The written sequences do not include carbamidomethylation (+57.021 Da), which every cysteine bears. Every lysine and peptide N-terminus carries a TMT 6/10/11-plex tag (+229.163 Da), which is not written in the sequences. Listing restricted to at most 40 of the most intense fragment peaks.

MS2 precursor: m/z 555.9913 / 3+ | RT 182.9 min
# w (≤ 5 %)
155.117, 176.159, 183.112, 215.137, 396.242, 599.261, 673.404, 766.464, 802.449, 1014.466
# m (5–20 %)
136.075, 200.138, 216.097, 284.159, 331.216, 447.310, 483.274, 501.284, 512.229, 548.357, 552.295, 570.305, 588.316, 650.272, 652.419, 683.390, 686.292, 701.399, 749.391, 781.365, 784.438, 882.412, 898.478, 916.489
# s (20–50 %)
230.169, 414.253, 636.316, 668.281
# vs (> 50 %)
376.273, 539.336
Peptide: YQDLLQQTAK (very strong)
Molecular formula: C69[13C]8H126N16[15N]2O22
Theoretical neutral mass: 1664.9503 Da
Mass error: +1.1 ppm
Share of listed intensity explained: 33%
Cleavages seen: 5 of 9
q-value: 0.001
Precursor neutral mass: 1664.952 Da
Residues the ladder does not order: Y1-D3, L5-Q7
Peak labels: 376.273: y1, 447.310: y2, 548.357: y3, 636.316: b3, 749.391: b4, 136.075: immonium Y, 230.169: whole tag

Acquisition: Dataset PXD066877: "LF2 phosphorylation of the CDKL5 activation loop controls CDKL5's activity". Taxon: Chlamydomonas reinhardtii. Experimental condition: method: TMT 6-plex, Q Exactive Plus. enzyme=trypsin. Peptide fragmentation: HCD.